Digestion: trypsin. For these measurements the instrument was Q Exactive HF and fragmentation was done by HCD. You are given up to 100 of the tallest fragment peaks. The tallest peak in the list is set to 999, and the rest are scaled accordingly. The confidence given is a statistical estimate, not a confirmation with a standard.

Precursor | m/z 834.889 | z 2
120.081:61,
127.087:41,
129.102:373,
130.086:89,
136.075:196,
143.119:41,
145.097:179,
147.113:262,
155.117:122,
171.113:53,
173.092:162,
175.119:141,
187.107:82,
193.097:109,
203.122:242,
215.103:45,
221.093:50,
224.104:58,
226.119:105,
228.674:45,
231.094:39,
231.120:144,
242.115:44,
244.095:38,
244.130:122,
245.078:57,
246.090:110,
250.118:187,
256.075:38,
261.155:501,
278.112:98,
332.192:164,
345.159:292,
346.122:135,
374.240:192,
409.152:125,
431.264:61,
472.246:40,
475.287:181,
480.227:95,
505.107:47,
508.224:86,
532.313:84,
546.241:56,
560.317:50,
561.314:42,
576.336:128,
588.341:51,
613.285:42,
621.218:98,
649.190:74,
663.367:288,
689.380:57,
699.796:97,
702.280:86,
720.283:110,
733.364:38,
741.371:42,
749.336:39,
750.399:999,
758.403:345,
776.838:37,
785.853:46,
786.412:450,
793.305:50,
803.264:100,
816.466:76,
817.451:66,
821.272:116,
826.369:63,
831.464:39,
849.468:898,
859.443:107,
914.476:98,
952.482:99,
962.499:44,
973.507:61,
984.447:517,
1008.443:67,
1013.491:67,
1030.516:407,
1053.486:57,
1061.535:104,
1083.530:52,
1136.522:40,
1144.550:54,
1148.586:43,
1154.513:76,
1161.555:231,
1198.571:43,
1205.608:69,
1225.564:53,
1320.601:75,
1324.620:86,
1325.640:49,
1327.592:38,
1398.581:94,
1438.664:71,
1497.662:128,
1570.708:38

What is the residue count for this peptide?
15 amino acid residues.

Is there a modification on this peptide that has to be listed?
No.

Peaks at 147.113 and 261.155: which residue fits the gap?
gap=114.042; residue=asparagine (N); residue mass=114.043

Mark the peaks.
147.113 (y1 +K), 261.155 (y2 +N), 332.192 (y3 +A), 431.264 (y4 +V), 532.313 (y5 +T), 758.403 (y7 +PE), 1030.516 (y10 +GNT), 1161.555 (y11 +M), 1324.620 (y12 +Y), 1438.664 (y13 +N), 345.159 (b3 +VMN), 508.224 (b4 +Y), 129.102 (y1-H2O), 130.086 (y1-NH3), 244.130 (y2-NH3), 741.371 (y7-NH3), 1013.491 (y10-NH3), 776.838 (y14-NH3++), 793.305 (b7-NH3), 203.122 (a2), 480.227 (a4), 826.369 (precursor-NH3++), 409.152 (internal-MNY), 136.075 (imm. Y)

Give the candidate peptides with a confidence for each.
- VMNYMGNTPETVANK	0.99